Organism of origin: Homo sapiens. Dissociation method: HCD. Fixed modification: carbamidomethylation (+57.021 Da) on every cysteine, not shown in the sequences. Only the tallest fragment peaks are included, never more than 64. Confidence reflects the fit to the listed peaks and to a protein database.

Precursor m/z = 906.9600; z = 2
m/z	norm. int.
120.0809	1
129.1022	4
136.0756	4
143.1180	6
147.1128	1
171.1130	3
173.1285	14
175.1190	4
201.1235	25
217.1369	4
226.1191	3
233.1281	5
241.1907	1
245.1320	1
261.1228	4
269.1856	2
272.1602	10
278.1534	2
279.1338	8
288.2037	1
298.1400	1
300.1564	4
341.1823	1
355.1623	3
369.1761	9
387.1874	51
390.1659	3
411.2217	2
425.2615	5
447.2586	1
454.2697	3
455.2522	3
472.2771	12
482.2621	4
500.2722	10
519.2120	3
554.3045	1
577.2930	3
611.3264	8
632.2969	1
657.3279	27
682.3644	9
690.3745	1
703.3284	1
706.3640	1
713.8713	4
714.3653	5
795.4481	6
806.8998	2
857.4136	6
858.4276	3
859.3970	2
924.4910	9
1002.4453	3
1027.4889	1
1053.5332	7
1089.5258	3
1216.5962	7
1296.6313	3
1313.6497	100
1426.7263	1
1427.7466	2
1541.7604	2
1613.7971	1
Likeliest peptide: SLADIPYQ(deam)EIAGEHLR [99%]
Calculated monoisotopic mass: 1811.9054 Da | Error: +0.0 ppm | Bonds covered: 14 of 15 | Source protein: Glypican-6 (GPC6, Q9Y625) | Protein positions: 43-58 | Order taken from the database: S1-L2
Peak labels: 136.0756 imm(Y), 173.1285 a2, 175.1190 y1, 201.1235 b2, 233.1281 int. PY-CO, 261.1228 int. PY, 272.1602 b3, 288.2037 y2, 300.1564 int. LAD, 369.1761 b4-H2O, 387.1874 b4, 390.1659 int. PYQ(deam), 425.2615 y3, 472.2771 a5, 482.2621 b5-H2O, 500.2722 b5, 519.2120 int. PYQ(deam)E, 554.3045 y4, 611.3264 y5, 632.2969 int. PYQ(deam)EI, 657.3279 y11 2+, 682.3644 y6, 703.3284 int. PYQ(deam)EIA, 713.8713 y12 2+, 795.4481 y7, 806.8998 y14 2+, 924.4910 y8, 1053.5332 y9, 1216.5962 y10, 1296.6313 y11-NH3, 1313.6497 y11, 1426.7263 y12, 1541.7604 y13